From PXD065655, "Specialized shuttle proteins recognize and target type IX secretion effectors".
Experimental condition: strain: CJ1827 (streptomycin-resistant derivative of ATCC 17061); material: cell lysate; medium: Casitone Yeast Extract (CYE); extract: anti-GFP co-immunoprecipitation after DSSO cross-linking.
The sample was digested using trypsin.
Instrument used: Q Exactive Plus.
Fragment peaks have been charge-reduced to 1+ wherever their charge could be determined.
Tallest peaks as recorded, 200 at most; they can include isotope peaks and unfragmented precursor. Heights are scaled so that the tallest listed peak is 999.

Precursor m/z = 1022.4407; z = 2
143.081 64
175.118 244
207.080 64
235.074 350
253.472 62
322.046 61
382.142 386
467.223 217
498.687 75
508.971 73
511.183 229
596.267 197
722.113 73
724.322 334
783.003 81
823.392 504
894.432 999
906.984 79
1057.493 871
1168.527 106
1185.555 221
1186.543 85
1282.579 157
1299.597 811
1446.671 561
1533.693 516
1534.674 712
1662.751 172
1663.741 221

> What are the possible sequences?
M[Oxidation]SFESFNQYAVQEYER
Estimated confidence: 99%

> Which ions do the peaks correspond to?
175.118 y1, 207.080 a2, 235.074 b2, 382.142 b3, 467.223 y3, 511.183 b4, 596.267 y4, 724.322 y5, 823.392 y6, 894.432 y7, 1057.493 y8, 1168.527 y9-NH3, 1185.555 y9, 1282.579 y10-NH3, 1299.597 y10, 1446.671 y11, 1533.693 y12, 1662.751 y13, 1663.741 y13 iso1

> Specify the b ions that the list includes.
b2, b3 and b4.

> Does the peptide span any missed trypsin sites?
Zero.

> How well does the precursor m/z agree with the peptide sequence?
The calculated value is m/z 1022.4413, and the resulting error is -0.6 ppm.